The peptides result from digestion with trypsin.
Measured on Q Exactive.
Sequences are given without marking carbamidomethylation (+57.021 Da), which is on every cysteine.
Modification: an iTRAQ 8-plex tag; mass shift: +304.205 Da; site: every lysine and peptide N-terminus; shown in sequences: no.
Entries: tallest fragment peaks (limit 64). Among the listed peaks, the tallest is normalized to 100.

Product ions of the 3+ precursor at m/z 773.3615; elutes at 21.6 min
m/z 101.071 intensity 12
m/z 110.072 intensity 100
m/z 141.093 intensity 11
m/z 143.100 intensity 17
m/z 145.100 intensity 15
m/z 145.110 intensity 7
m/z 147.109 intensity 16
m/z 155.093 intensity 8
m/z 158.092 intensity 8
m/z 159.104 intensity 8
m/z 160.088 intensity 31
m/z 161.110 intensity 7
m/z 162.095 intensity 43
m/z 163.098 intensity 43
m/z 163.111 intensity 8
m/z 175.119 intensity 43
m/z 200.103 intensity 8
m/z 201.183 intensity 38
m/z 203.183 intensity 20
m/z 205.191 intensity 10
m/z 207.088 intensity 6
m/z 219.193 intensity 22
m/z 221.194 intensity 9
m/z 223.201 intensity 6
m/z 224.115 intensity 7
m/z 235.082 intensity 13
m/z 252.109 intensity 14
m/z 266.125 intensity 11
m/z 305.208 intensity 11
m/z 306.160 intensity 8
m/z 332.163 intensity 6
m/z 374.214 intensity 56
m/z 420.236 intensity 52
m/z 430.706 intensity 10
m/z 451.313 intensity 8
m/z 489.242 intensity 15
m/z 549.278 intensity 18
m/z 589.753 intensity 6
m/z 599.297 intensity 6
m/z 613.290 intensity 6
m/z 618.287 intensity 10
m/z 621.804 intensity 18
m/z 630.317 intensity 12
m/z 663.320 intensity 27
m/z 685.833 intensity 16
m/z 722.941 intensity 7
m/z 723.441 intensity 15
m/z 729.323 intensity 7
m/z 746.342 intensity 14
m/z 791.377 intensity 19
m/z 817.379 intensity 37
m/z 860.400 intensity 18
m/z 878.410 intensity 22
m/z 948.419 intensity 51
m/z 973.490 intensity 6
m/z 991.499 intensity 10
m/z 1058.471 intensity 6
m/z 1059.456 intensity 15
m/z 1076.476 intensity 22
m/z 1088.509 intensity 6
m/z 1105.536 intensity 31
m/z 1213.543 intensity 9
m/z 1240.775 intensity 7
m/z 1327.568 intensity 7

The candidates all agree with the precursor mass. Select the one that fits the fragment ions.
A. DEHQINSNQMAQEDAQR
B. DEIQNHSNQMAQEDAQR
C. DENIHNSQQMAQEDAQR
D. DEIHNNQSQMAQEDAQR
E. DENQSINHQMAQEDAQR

E
Per candidate, the matched b and y ions number 12 for A, 12 for B, 13 for C, 12 for D and 19 for E.

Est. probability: 99%
Annotation:
175.119 → y1
374.214 → y3
489.242 → y4
618.287 → y5
746.342 → y6
817.379 → y7
948.419 → y8
1076.476 → y9
1213.543 → y10
1327.568 → y11
420.236 → b1
549.278 → b2
663.320 → b3
791.377 → b4
878.410 → b5
991.499 → b6
1105.536 → b7
621.804 → b8²⁺
685.833 → b9²⁺
158.092 → y1-NH3
729.323 → y6-NH3
1058.471 → y9-H2O
1059.456 → y9-NH3
860.400 → b5-H2O
973.490 → b6-H2O
1088.509 → b7-NH3
613.290 → b8-NH3²⁺
200.103 → internal-AQ
224.115 → internal-NH-CO
252.109 → internal-NH
266.125 → internal-HQ
101.071 → imm(Q)
110.072 → imm(H)